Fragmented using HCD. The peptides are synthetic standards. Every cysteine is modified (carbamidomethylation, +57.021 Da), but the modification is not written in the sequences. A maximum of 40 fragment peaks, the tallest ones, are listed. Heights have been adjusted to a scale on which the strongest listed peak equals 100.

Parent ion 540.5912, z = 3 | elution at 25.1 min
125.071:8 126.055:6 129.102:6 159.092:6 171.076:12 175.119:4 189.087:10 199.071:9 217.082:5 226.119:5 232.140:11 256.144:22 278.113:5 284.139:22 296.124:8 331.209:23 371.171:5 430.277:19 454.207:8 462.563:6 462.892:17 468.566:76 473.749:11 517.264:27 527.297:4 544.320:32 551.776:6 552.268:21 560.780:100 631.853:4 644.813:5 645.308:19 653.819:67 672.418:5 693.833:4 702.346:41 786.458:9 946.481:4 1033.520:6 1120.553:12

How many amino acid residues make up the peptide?
Peptide length = 14 residues.

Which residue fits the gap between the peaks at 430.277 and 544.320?
Difference 114.043, in line with asparagine (N) (residue mass 114.043).

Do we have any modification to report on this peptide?
No, there is none to report.

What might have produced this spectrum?
ESPWSSCNKNVVGR 99%

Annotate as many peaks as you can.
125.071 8 none
126.055 6 none
129.102 6 none
159.092 6 immonium W
171.076 12 none
175.119 4 y1
189.087 10 a2
199.071 9 b2-H2O
217.082 5 b2
226.119 5 none
232.140 11 y2
256.144 22 internal PW-CO
278.113 5 none
284.139 22 internal PW
296.124 8 b3-H2O
331.209 23 y3
371.171 5 internal SPW
430.277 19 y4
454.207 8 none
462.563 6 none
462.892 17 none
468.566 76 y12³⁺
473.749 11 y8²⁺
517.264 27 y9²⁺
527.297 4 y5-NH3
544.320 32 y5
551.776 6 y10-H2O²⁺
552.268 21 y10-NH3²⁺
560.780 100 y10²⁺
631.853 4 none
644.813 5 y11-H2O²⁺
645.308 19 y11-NH3²⁺
653.819 67 y11²⁺
672.418 5 y6
693.833 4 y12-NH3²⁺
702.346 41 y12²⁺
786.458 9 y7
946.481 4 y8
1033.520 6 y9
1120.553 12 y10